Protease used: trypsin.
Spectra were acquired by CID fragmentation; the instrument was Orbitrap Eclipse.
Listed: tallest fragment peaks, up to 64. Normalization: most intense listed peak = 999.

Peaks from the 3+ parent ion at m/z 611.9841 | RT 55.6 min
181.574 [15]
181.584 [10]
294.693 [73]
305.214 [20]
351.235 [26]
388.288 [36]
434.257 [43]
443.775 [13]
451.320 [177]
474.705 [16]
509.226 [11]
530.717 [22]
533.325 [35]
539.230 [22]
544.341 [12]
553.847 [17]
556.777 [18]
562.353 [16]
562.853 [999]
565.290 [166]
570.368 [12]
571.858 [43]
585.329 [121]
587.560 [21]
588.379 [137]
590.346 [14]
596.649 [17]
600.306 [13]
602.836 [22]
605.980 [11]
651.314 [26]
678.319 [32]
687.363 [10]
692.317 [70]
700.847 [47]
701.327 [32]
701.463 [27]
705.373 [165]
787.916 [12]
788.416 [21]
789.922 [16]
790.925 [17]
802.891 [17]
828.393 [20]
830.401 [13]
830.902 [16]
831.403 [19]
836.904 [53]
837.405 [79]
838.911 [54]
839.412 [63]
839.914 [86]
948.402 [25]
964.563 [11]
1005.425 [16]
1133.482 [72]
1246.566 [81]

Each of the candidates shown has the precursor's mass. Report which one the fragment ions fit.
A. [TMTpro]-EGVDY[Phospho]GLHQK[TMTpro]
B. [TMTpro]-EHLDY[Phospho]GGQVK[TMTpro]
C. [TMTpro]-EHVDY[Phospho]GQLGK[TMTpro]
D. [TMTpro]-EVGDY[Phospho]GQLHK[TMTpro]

Which one? D, [TMTpro]-EVGDY[Phospho]GQLHK[TMTpro].

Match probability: 0.99
Fragment assignments: 451.320 y1; 588.379 y2; 294.693 y2^2+; 701.463 y3; 351.235 y3^2+; 443.775 y5^2+; 565.290 y6^2+; 651.314 y8^2+; 700.847 y9^2+; 434.257 b1; 533.325 b2; 590.346 b3; 705.373 b4; 948.402 b5; 1005.425 b6; 1133.482 b7; 1246.566 b8; 692.317 b9^2+; 570.368 y2-H2O; 556.777 y6-NH3^2+; 687.363 b4-H2O; 562.353 a3; 605.980 precursor-H2O^3+; 305.214 whole tag